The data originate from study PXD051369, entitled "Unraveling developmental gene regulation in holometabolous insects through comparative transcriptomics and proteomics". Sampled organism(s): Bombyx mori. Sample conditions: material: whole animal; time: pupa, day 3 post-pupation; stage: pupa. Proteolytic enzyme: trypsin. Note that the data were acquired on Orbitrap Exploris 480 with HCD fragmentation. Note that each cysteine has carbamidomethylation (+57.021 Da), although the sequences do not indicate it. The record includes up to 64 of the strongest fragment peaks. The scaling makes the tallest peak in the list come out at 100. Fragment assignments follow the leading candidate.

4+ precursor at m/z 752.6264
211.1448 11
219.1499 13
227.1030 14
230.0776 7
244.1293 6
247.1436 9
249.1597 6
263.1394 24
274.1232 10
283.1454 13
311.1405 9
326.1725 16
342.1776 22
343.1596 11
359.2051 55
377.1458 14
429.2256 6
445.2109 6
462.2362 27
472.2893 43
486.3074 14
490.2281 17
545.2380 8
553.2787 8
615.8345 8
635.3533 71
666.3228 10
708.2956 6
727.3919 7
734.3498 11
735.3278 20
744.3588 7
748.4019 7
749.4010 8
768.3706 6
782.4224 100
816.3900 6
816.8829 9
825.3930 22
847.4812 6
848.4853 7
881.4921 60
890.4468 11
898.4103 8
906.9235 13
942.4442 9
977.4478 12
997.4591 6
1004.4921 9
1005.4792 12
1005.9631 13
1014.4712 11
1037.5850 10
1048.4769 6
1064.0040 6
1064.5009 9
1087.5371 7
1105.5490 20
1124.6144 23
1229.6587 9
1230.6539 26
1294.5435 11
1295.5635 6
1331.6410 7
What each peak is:
359.2051 y3
472.2893 y4
635.3533 y5
782.4224 y6
881.4921 y7
1037.5850 y9
1124.6144 y10
429.2256 b3
727.3919 b6
890.4468 b7
1004.4921 b8
1105.5490 b9
553.2787 b9^2+
1331.6410 b11
666.3228 b11^2+
768.3706 b13^2+
825.3930 b14^2+
906.9235 b15^2+
942.4442 b16^2+
1014.4712 b18^2+
1064.0040 b19^2+
342.1776 y3-NH3
1087.5371 b9-H2O
816.3900 b14-H2O^2+
816.8829 b14-NH3^2+
898.4103 b15-NH3^2+
977.4478 b17-NH3^2+
1005.9631 b18-NH3^2+
211.1448 int(LP)
219.1499 int(VF-CO)
227.1030 int(PE)
244.1293 int(SGV)
247.1436 int(VF)
283.1454 int(FY-CO)
311.1405 int(FY)
462.2362 int(LNAY)
545.2380 int(PEFGN)
1064.5009 b19^2+ isotope
Possible sequences: {"KYHLNAYNTPEFGNYASGVVFYLPSR": "confident"}
Modified residues: none | Chemical formula: C141H199N35O39 | Theoretical neutral mass: 3006.4664 Da | Precursor neutral mass: 3006.476 Da